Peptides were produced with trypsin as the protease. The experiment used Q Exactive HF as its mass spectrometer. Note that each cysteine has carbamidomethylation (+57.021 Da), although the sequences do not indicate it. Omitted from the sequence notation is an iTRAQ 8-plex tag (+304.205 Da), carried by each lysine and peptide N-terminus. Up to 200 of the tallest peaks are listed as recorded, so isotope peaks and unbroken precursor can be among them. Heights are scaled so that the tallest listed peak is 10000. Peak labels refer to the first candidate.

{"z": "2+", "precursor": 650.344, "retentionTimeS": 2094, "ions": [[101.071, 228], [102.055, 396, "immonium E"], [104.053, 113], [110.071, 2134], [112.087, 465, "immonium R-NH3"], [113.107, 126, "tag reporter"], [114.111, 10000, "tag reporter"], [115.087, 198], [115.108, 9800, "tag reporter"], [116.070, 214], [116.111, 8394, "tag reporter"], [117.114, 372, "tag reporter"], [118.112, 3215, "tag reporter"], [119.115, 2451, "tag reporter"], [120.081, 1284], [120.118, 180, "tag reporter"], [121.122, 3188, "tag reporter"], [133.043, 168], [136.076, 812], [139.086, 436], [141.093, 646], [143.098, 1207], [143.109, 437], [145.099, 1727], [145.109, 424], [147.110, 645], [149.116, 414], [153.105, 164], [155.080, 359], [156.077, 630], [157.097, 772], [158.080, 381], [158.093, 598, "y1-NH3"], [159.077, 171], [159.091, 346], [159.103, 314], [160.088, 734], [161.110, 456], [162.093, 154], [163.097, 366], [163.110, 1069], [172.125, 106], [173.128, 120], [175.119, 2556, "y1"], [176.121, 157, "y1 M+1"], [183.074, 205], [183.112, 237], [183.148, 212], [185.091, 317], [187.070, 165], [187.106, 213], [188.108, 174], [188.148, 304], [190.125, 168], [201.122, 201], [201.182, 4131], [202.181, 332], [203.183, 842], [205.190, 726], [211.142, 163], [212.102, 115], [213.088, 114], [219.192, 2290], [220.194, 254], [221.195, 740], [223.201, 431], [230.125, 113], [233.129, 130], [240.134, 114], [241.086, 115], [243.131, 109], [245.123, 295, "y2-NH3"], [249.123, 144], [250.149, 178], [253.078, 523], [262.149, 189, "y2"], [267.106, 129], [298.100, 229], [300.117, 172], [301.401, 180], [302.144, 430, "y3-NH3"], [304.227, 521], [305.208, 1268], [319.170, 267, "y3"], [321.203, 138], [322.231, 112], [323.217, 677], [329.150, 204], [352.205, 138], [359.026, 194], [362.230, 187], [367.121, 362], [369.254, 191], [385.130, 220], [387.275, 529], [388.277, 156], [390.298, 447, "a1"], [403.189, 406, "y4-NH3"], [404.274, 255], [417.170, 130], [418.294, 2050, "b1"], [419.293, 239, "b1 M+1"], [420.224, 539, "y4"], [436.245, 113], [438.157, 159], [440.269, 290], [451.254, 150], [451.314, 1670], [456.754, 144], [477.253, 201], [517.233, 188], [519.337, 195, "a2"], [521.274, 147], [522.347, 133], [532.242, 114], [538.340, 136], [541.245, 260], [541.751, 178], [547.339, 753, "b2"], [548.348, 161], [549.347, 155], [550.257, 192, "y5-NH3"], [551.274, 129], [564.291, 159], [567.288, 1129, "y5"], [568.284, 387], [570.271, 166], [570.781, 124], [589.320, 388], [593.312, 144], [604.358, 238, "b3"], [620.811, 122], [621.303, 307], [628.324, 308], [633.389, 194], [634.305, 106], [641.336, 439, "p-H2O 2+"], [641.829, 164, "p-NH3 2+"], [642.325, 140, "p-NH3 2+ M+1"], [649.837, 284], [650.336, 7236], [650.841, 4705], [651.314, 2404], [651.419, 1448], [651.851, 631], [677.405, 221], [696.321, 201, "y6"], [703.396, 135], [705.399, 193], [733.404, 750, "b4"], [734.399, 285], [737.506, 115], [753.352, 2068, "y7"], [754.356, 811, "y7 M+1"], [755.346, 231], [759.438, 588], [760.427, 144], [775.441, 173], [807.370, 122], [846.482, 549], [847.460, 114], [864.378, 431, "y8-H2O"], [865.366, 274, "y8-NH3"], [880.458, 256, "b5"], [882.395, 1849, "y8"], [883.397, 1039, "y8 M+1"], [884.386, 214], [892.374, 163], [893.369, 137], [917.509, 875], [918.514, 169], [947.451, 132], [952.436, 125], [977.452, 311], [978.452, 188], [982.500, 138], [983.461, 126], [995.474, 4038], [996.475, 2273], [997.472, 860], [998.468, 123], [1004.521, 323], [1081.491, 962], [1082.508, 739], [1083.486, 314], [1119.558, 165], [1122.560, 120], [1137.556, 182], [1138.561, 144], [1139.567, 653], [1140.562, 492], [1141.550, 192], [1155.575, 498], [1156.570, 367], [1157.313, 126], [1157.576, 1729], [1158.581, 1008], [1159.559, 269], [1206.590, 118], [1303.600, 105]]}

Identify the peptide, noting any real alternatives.
LEGEFTGSR
P(correct): 0.99
Alternative assignments: nothing close

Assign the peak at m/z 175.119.
m/z 175.119 represents y1, namely the last residue (R), charge 1+.

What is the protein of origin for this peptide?
Putative titin (C7M84_010818, A0A3R7M266), residues 2061 to 2069.

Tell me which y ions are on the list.
y1, y2, y3, y4, y5, y6, y7 and y8.